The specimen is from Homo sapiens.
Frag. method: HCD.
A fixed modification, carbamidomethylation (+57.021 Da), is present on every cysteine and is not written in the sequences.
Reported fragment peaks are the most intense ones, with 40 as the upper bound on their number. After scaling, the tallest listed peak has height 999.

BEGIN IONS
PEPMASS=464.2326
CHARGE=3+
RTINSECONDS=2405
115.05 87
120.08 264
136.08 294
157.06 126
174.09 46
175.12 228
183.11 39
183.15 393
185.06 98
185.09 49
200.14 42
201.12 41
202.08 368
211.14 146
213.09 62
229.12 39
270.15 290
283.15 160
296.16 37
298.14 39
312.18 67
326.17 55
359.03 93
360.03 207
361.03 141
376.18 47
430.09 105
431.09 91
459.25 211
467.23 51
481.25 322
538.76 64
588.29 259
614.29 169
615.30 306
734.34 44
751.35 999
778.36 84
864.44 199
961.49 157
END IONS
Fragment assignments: y1 = 175.12, y2 = 312.18, y3 = 459.25, y4 = 588.29, y5 = 751.35, y5^2 = 376.18, y6 = 864.44, y7 = 961.49, y7^2 = 481.25, y8^2 = 538.76, b2 = 202.08, b2-NH3 = 185.06, b3-NH3 = 298.14, a2 = 174.09, PI-CO internal = 183.15, DP-CO internal = 185.09, ID-CO internal = 201.12, PI internal = 211.14, DP internal = 213.09, ID internal = 229.12, IDP internal = 326.17, immonium F = 120.08, immonium Y = 136.08
Putative peptide: SNIDPIYEFHR [0.99]
Modifications: none; Calculated monoisotopic mass: 1389.6677 Da; Protein: FERM, ARHGEF and pleckstrin domain-containing protein 2 (FARP2, O94887); Organism: Homo sapiens; Stretches of unproven order: S1-N2